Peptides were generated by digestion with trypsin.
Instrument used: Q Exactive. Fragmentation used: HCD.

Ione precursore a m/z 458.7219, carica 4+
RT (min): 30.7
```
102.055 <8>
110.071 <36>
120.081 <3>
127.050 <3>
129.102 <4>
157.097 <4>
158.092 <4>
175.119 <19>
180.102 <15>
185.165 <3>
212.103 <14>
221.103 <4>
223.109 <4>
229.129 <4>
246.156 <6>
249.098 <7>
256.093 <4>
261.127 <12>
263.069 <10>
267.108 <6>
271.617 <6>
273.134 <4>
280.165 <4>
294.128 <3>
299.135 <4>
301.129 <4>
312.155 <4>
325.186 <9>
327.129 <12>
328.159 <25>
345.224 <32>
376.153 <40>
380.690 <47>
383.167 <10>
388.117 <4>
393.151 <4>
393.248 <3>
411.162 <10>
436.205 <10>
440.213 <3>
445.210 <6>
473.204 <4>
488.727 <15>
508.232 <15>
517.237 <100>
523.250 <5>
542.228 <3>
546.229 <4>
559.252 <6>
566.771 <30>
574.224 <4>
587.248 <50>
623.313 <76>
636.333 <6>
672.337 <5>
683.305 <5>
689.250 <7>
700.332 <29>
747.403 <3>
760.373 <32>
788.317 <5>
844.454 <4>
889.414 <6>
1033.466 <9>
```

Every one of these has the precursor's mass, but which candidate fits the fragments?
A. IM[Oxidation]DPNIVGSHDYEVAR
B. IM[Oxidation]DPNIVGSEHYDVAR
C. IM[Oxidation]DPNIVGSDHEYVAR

Select B (IM[Oxidation]DPNIVGSEHYDVAR). Ion matches (b and y): 15 for A, 17 for B and 15 for C.

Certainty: very strong
Fragment matches: y9²⁺ = 517.237 | y5 = 623.313 | b5 = 587.248 | y6²⁺ = 380.690 | b3 = 376.153 | H immonium = 110.071 | y3 = 345.224 | y6 = 760.373 | y10²⁺ = 566.771 | b6 = 700.332 | y1 = 175.119 | y9-H2O²⁺ = 508.232 | y8²⁺ = 488.727 | internal PN = 212.103 | internal DPN = 327.129 | b2 = 261.127 | internal GSEH = 411.162 | internal M[Oxidation]D = 263.069 | y7-H2O²⁺ = 436.205 | internal PNI = 325.186 | y9 = 1033.466 | E immonium = 102.055 | internal EH-H2O = 249.098 | y7²⁺ = 445.210 | y7 = 889.414 | y2 = 246.156 | b6-CH4SO = 636.333 | internal EH = 267.108 | a5 = 559.252 | b6-NH3 = 683.305 | b5-CH4SO = 523.250 | a6 = 672.337 | b4 = 473.204 | y1-NH3 = 158.092 | internal VG-CO = 129.102 | internal VG = 157.097 | y2-NH3 = 229.129 | internal HY = 301.129 | b3-CH4SO = 312.155 | internal HY-CO = 273.134 | internal DPNI = 440.213